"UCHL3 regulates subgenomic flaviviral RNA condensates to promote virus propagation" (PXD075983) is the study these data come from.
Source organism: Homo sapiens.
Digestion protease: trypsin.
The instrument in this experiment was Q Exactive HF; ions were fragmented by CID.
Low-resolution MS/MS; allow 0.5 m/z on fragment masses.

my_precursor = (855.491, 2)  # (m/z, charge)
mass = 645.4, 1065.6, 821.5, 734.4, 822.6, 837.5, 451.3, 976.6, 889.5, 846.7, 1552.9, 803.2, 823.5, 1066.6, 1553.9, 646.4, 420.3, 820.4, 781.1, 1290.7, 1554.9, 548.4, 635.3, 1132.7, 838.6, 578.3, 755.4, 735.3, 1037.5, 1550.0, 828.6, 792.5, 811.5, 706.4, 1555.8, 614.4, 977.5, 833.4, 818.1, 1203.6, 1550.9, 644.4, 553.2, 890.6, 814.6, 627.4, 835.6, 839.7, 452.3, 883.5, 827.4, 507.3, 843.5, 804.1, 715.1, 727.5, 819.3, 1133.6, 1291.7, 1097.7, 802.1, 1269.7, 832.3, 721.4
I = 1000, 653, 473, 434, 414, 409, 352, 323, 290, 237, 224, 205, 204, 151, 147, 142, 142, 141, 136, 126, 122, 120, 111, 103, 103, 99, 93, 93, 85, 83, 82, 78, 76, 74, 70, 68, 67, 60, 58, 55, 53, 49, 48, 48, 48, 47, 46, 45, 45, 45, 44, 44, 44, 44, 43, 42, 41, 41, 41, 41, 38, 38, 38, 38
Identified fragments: y3 = 645.4; b8 = 1065.6; b6 = 821.5; b5 = 734.4; y1 = 451.3; y6 = 976.6; y5 = 889.5; p-H2O²⁺ = 846.7; b8+i = 1066.6; y3+i = 646.4; b1 = 420.3; y10 = 1290.7; y2 = 548.4; b4 = 635.3; y8 = 1132.7; b3 = 578.3; b5+i = 735.3; a8 = 1037.5; y4 = 792.5; a5 = 706.4; y6+i = 977.5; y9 = 1203.6; y3-H2O = 627.4; y1+i = 452.3; b2 = 507.3; y8+i = 1133.6; y10+i = 1291.7
Plausible peptides:
1. (tmtpro)-DSAGVSPFPPK(tmtpro) (confidence 0.99)
Theoretical neutral mass: 1708.9645 Da | Share of listed intensity explained: 61% | Cleavages seen: 10 of 10 | Species: Homo sapiens | Neutral mass: 1708.967 Da